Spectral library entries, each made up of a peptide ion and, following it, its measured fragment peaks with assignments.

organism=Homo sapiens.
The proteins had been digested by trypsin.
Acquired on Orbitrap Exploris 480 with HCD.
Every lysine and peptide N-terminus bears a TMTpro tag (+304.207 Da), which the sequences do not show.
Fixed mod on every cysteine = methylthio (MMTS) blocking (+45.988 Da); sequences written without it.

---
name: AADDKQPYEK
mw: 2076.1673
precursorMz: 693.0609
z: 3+
peaks:
  136.076: 12  # imm Y
  147.076: 6
  173.150: 6
  179.170: 8
  230.170: 58
  232.177: 13
  233.180: 27
  305.215: 51  # intact tag
  348.257: 10  # a1
  376.252: 34  # b1
  388.288: 24
  418.298: 8
  447.289: 14  # b2
  451.320: 41  # y1
  555.325: 9  # b5^2
  561.367: 10  # int. KQ
  562.316: 31  # b3
  580.363: 25  # y2
  605.357: 15
  619.355: 17  # b6^2
  648.362: 7
  677.343: 45  # b4
  679.341: 6
  680.343: 8
  681.338: 5
  684.358: 5
  685.360: 9
  700.922: 6  # y6^2
  743.425: 13  # y3
  839.474: 5
  840.478: 100  # y4
  862.449: 6
  949.512: 7
  950.521: 13  # y5-18
  951.515: 14  # y5-17
  958.520: 6
  959.023: 11
  961.531: 12
  965.529: 6
  966.536: 7
  968.525: 10
  969.545: 7
  971.554: 7
  1076.569: 9
  1077.567: 16
  1080.578: 14
  1082.583: 16
  1237.681: 5
  1241.685: 5
  1245.717: 5
  1342.704: 5
  1749.879: 5
  1754.901: 9
  1755.868: 6
  1756.900: 13
  1758.868: 6
  1760.887: 6
  1762.889: 9
  1763.920: 5
  1764.931: 9
  1766.939: 13
  1767.906: 9
  1768.935: 11
  1769.907: 6
Confidence: 99%

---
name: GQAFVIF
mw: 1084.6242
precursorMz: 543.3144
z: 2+
peaks:
  120.081: 82  # imm F
  136.076: 5
  149.084: 3
  149.465: 3
  166.086: 7  # y1
  185.165: 6
  215.919: 3
  226.664: 5
  252.671: 3
  279.170: 7  # y2
  303.301: 3
  340.733: 3
  355.778: 3
  360.736: 3
  362.236: 8  # b1
  462.298: 4  # a2
  490.295: 41  # b2
  513.556: 3
  533.337: 14  # a3
  560.328: 5
  561.331: 100  # b3
  576.678: 3
  607.147: 3
  680.404: 16  # a4
  708.399: 60  # b4
  713.171: 3
  737.479: 3
  779.473: 4  # a5
  807.469: 7  # b5
Confidence: 99%